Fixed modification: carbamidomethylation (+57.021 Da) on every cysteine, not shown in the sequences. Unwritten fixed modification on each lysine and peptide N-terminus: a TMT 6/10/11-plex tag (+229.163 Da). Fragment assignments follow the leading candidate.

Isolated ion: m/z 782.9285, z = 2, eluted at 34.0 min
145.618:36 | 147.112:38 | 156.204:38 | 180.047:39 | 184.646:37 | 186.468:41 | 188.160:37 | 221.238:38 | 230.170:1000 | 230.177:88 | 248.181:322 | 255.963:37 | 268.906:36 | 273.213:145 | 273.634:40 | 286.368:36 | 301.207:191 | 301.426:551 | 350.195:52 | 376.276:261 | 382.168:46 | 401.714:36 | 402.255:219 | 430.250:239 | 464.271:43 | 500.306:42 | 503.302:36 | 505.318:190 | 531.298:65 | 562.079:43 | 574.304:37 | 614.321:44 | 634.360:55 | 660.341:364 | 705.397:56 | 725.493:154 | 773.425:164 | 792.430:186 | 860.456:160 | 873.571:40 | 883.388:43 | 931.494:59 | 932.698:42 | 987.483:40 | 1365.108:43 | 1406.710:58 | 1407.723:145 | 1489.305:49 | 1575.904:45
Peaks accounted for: 230.170 -> tag ion | 273.213 -> a1 | 301.207 -> b1 | 376.276 -> y1 | 402.255 -> a2 | 430.250 -> b2 | 503.302 -> a3 | 505.318 -> y2 | 531.298 -> b3 | 634.360 -> y3 | 660.341 -> b4 | 705.397 -> y4 | 773.425 -> b5 | 792.430 -> y5 | 860.456 -> b6 | 931.494 -> b7
Suggested sequence: AETELSAEEK
Chance of being right: 0.99
Alternatives: none in contention
Modified residues: only the fixed ones
Formula: C61[13C]8H115N13[15N]2O25
Calculated monoisotopic mass: 1563.8398 Da
Precursor error: +1.7 ppm
Explained intensity: 58%
Bonds covered: 9 of 9
Source protein: Short transient receptor potential channel 5 (Trpc5, Q9QX29)
Residues: 25-34
Observed mass: 1563.842 Da
Order not fixed by the main ion series: none

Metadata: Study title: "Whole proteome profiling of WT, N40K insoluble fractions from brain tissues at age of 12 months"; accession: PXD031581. Organism: Mus musculus. Experimental condition: run type: fraction series; material: hippocampus; time: 12 months of age; extract: RIPA-insoluble fraction (8 M urea, 2% SDS); tmt mix: wild type and N40K transgenic; fraction: 15. Proteins were cut into peptides with trypsin. Instrument: Q Exactive HF; fragmentation: HCD.